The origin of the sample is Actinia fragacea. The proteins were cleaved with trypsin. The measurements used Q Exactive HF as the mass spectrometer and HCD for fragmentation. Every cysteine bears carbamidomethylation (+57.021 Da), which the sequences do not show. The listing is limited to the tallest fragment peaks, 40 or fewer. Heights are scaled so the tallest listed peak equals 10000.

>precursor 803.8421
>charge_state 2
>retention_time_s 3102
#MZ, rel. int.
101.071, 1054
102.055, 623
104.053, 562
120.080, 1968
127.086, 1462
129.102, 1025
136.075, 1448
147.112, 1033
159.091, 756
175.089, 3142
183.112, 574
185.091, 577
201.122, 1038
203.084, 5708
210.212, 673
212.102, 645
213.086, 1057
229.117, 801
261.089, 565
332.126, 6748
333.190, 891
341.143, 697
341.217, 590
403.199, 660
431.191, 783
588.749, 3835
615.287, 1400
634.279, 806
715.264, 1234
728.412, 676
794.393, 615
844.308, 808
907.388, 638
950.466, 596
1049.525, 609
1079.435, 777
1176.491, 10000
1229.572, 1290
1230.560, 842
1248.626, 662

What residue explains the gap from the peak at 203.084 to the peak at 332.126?
The observed gap, 129.042, agrees with the residue mass of glutamate (E), 129.043.

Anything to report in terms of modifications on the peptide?
No, there is none to report.

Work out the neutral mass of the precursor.
That works out to 1605.670 Da: (m/z − 1.00728) × 2.

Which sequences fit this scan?
AMEVPGDCLGDEWK [99%]

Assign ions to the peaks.
y10 at 1176.49 | b3 at 332.13 | b2 at 203.08 | y10^2 at 588.75 | a2 at 175.09 | int EV-CO at 201.12 | y1 at 147.11 | y1-H2O at 129.10 | y2 at 333.19 | y5 at 634.28 | int EV at 229.12 | b4 at 431.19 | y9 at 1079.44 | imm(W) at 159.09 | a4 at 403.20 | y7 at 907.39 | imm(E) at 102.06 | int ME at 261.09 | imm(M) at 104.05

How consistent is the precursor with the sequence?
Using the theoretical m/z of 803.8474, one obtains an error of -6.6 ppm.

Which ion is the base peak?
m/z 1176.491 is labelled y10, which refers to the last 10 residues (PGDCLGDEWK), charge 1+.

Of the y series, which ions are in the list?
y1, y2, y5, y7, y9 and y10.

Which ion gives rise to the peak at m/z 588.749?
The peak at m/z 588.749 comes from y10^2, that is, the last 10 residues (PGDCLGDEWK), charge 2+.